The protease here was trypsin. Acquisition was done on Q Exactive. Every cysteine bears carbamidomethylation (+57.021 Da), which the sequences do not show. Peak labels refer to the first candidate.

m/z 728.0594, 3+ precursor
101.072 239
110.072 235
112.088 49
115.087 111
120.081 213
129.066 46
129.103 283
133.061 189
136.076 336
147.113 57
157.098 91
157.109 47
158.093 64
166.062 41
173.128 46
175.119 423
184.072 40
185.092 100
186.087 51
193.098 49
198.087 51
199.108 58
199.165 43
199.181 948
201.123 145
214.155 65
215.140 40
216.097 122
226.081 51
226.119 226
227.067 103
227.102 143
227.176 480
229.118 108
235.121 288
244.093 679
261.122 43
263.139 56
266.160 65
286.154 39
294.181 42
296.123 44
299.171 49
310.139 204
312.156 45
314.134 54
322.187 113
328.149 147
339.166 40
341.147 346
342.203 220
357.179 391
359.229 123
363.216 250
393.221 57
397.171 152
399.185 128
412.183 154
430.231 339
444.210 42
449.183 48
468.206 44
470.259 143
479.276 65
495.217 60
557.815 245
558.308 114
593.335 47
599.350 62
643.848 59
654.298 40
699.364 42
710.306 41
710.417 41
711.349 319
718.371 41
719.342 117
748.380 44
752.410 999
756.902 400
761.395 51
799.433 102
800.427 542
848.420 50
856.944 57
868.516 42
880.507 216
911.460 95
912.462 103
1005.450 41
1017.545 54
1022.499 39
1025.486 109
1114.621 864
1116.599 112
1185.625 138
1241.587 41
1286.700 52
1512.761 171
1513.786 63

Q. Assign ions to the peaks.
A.
101.072  Imm-Q
110.072  Imm-H
112.088  Imm-R-NH3
120.081  Imm-F
136.076  Imm-Y
157.098  internal SP-CO
157.109  y1-H2O+
158.093  y1-NH3+
173.128  internal IS-CO
175.119  y1+
185.092  internal SP
199.108  internal PE-CO
199.181  a2+
201.123  internal IS
216.097  internal DQ-CO
227.102  internal PE
227.176  b2+
229.118  internal LD
235.121  internal PH
244.093  internal DQ
261.122  internal PY
263.139  internal YV
266.160  internal HK
296.123  internal SPE-H2O
310.139  internal PET-H2O
314.134  internal SPE
322.187  y2+
328.149  internal PET
342.203  b3+
357.179  internal LDQ
363.216  internal PHK
393.221  y3+
399.185  internal PETA
444.210  internal DQIS
470.259  b4+
557.815  y9++
593.335  y10++
643.848  y11++
699.364  y12-H2O++
748.380  y13-NH3++
752.410  y6+
756.902  y13++
800.427  y14++
856.944  y15++
880.507  y7+
912.462  y16-NH3++
1017.545  y8+
1114.621  y9+
1286.700  y11+

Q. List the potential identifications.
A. ILDQISPETAPHKPYVAFR (confidence 0.99)

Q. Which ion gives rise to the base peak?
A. m/z 752.410 is due to y6+, that is, the last 6 residues (PYVAFR), charge 1+.